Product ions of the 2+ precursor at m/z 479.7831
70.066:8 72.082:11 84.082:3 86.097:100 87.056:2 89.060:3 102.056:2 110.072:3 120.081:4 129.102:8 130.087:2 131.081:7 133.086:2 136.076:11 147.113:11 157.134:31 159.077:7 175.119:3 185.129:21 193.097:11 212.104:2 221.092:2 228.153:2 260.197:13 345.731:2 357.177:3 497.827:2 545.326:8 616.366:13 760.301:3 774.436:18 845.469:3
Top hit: LASAAGLDLK
Match confidence: 0.99
Close rivals: none
Modifications: none; Molecular formula: C42H75N11O14; Cleavages seen: 6 of 9; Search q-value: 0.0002; Protein match: Acetyltransferase component of pyruvate dehydrogenase complex (CCNA_01803, A0A0H3C893); Location: 133-142; Species: Caulobacter vibrioides; Order taken from the database: S3-A4, G6-D8
Explained peaks:
147.113  y1
260.197  y2
545.326  y5
616.366  y6
774.436  y8
845.469  y9
185.129  b2
129.102  y1-18
130.087  y1-17
157.134  a2
131.081  int(AS-28)
159.077  int(AS)
357.177  int(AGLD)
84.082  immonium K-17
86.097  immonium L/I

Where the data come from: Biological source: Caulobacter vibrioides. Formaldehyde-crosslinked cells grown in M2G with xylose were lysed (French press, Triton X-100), anti-FLAG magnetic bead pull-down, on-bead trypsin digestion, C18 cleanup, LC-MS/MS on Q Exactive Plus. Sample details: strain: NA1000 derivative; material: cells; extract: anti-FLAG co-immunoprecipitation after formaldehyde crosslinking. The peptides come from proteins digested with trypsin. Acquisition details: instrument Q Exactive Plus, fragmentation HCD.